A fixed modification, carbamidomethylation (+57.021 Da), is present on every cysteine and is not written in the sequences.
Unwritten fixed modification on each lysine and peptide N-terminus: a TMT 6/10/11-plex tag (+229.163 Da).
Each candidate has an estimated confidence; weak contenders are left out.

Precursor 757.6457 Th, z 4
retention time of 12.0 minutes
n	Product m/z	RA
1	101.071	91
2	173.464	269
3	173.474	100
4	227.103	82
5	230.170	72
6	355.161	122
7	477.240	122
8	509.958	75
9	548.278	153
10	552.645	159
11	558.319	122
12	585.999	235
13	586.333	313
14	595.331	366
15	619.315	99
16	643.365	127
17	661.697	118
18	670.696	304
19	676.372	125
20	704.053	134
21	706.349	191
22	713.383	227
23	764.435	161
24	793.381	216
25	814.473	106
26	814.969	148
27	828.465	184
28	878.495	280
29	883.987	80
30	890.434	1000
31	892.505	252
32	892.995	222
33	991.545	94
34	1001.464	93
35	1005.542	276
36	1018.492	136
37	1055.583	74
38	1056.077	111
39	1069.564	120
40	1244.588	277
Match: SPSRPRPPPTPQQQPEQPSSAAGASSR (confidence 90%)
Mods: only the fixed ones; Precursor error: +1.7 ppm; Explained intensity: 64%; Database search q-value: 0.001; Protein's organism: Chaetomium thermophilum; Neutral mass: 3026.554 Da; Order not fixed by the main ion series: S1-Q12, P15-E16, G23-R27
Ions assigned:
y10 890.434
b14+++ 595.331
b16+++ 670.696
y13 1244.588
b16++ 1005.542
b17+++ 713.383
y9 793.381
y8 706.349
b13++ 828.465
b12++ 764.435
b13+++ 552.645
y6 548.278
y11 1018.492
b10-NH3++ 643.365
internal QPE 355.161
y5 477.240
b17++ 1069.564
y7 619.315
y11-NH3 1001.464
imm Q 101.071
internal PE 227.103
b14-NH3++ 883.987
b12+++ 509.958
whole tag 230.170

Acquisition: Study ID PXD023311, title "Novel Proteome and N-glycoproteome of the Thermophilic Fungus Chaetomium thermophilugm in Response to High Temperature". Derived from Thermochaetoides thermophila. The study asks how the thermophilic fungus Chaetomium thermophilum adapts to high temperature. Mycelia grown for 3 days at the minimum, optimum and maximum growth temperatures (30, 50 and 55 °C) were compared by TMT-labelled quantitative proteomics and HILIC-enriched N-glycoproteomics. Conditions of this sample: strain: CGMCC 3.17990; material: mycelium; medium: CCM medium; time: 3 days growth; temperature: 30, 50 and 55 °C mixed in one TMT set; fraction: 1. Protease for the digest: trypsin. Measured on Q Exactive Plus (HCD).